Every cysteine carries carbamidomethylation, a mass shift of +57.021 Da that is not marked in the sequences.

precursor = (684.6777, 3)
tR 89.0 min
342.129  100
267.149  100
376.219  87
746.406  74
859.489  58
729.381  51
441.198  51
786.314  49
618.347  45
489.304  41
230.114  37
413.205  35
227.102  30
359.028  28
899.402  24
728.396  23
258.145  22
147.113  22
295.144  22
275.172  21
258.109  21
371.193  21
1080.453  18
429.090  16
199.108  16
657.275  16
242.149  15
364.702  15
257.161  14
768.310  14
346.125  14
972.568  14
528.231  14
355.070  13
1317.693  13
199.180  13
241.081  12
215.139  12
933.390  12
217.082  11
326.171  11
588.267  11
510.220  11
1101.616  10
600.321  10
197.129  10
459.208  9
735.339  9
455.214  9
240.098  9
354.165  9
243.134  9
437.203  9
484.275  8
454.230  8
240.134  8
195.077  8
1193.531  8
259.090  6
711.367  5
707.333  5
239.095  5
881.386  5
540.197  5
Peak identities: 147.113 y1 +K, 275.172 y2 +Q, 376.219 y3 +T, 489.304 y4 +I, 618.347 y5 +E, 746.406 y6 +Q, 859.489 y7 +I, 972.568 y8 +L, 1101.616 y9 +E, 1317.693 y11 +SE, 295.144 b2 +FF, 735.339 b6, 1080.453 b9 +SEE, 1193.531 b10 +L, 257.161 y2-18, 258.145 y2-17, 728.396 y6-18, 729.381 y6-17, 364.702 y6-18^2, 267.149 a2, 197.129 int(IT-18), 199.108 int(PE-28), 215.139 int(IT), 217.082 int(SE), 227.102 int(PE), 230.114 int(TQ), 240.098 int(QE-18), 241.081 int(EE-18), 242.149 int(IQ), 243.134 int(EL), 258.109 int(QE), 259.090 int(EE), 342.129 int(PED), 346.125 int(SEE), 371.193 int(IQE), 441.198 int(PEDV), 459.208 int(SEEL), 484.275 int(ELIQ), 528.231 int(PEDVS), 657.275 int(PEDVSE)
Putative peptide: FFPEDVSEELIQEITQK
Probability correct: 0.99
Alternatives: nothing close
Mods: none | Error: +0.7 ppm | Bonds covered: 11 of 16 | Species: Dreissena polymorpha | Observed mass: 2051.011 Da | Residues whose order the peaks leave open: P3-V6, S7-E8

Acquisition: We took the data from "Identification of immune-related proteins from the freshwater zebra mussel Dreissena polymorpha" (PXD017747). Organism: Dreissena polymorpha. The peptides come from proteins digested with trypsin. Which instrument? Q Exactive HF.